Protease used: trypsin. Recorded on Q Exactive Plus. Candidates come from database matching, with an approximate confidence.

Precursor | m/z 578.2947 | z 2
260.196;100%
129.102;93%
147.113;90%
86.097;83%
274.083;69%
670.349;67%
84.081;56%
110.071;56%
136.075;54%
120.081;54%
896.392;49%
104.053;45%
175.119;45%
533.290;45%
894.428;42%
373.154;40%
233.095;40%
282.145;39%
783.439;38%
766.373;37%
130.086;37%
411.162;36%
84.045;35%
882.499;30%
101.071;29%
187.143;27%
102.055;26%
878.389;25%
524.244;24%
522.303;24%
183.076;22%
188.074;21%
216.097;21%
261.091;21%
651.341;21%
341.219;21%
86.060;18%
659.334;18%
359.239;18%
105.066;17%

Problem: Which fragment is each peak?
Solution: y(1) (147.11) | y(2) (260.20) | y(5) (533.29) | y(6) (670.35) | y(7) (783.44) | y(8) (882.50) | b(2) (274.08) | b(3) (373.15) | b(8) (896.39) | y(1)-H2O (129.10) | y(1)-NH3 (130.09) | b(8)-H2O (878.39) | a(1) (86.06) | int(HGTD) (411.16) | K-NH3 immonium (84.08) | L/I immonium (86.10) | H immonium (110.07)

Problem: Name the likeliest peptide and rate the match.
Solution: (ac)-AC(cam)VIHGTDLK - high, 90%

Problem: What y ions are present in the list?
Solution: y1, y2, y5, y6, y7 and y8.

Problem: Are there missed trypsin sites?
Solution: Zero missed sites.